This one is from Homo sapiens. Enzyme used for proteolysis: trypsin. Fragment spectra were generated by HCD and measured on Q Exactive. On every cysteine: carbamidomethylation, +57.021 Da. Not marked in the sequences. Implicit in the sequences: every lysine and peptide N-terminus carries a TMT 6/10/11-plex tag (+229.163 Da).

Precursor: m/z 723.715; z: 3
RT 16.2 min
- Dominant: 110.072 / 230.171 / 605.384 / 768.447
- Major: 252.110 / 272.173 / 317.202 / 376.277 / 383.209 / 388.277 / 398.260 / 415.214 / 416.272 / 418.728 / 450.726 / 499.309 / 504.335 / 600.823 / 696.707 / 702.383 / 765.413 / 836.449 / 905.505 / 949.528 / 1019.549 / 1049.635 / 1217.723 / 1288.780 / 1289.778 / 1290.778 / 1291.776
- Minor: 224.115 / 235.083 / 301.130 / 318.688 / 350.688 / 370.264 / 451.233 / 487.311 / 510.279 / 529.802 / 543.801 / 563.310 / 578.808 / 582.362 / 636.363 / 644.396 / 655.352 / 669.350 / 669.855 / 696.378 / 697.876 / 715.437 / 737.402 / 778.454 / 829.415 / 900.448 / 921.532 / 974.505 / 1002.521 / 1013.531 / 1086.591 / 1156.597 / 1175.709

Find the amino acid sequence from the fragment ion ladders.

The precursor appears at m/z 723.715 with charge 3+; its neutral mass is 2168.123 Da.

y ions, from the C-terminus, starting at water plus a proton (19.018):
y1 376.277: +357.259 = K(+229.16)
y2 504.335: +128.058 = Q
y3 605.384: +101.049 = T
y4 768.447: +163.063 = Y
y5 905.505: +137.058 = H
y6 1019.549: +114.044 = N
Mass difference, last y ion to MH+: 1149.58 = a gap, not read here

Reading from the N-terminal end, the b series starts at a proton (1.007):
b1 317.202: +316.195 = S with the terminal +229.16
b2 416.272: +99.070 = V
b3 563.310: +147.038 = M(+15.99)
b5 829.415: +266.105 = a gap, perhaps E + H
b6 900.448: +71.033 = A
b7 1013.531: +113.083 = L/I

Between the cleavages of b 1013.531 and y 1019.549, by the precursor mass: 137.06 = H

Putting the steps together: SVM[+15.9949]<gap 266.105>ALHNHYTQK. This is not a full sequence. Any L could be I.

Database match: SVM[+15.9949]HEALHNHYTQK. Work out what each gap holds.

HE accounts for the 266.105 gap (calc. 266.102).
Total: 2168.120 Da calculated, 2168.123 Da from the precursor.

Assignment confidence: very strong, 99%
Matched peaks:
| m/z | ion |
|---|---|
| 110.07 | immonium H |
| 224.12 | HN-CO internal |
| 230.17 | cleaved tag |
| 252.11 | HN internal |
| 301.13 | HY internal |
| 317.20 | b1 |
| 350.69 | b4++ |
| 376.28 | y1 |
| 388.28 | a2 |
| 398.26 | b2-H2O |
| 416.27 | b2 |
| 450.73 | b6++ |
| 451.23 | HEAL internal |
| 487.31 | y2-NH3 |
| 499.31 | b3-CH4SO |
| 504.34 | y2 |
| 510.28 | y6++ |
| 563.31 | b3 |
| 578.81 | y7++ |
| 605.38 | y3 |
| 702.38 | precursor-CH4SO+++ |
| 765.41 | b5-CH4SO |
| 768.45 | y4 |
| 829.42 | b5 |
| 836.45 | b6-CH4SO |
| 900.45 | b6 |
| 905.51 | y5 |
| 949.53 | b7-CH4SO |
| 1002.52 | y6-NH3 |
| 1013.53 | b7 |
| 1019.55 | y6 |
| 1086.59 | b8-CH4SO |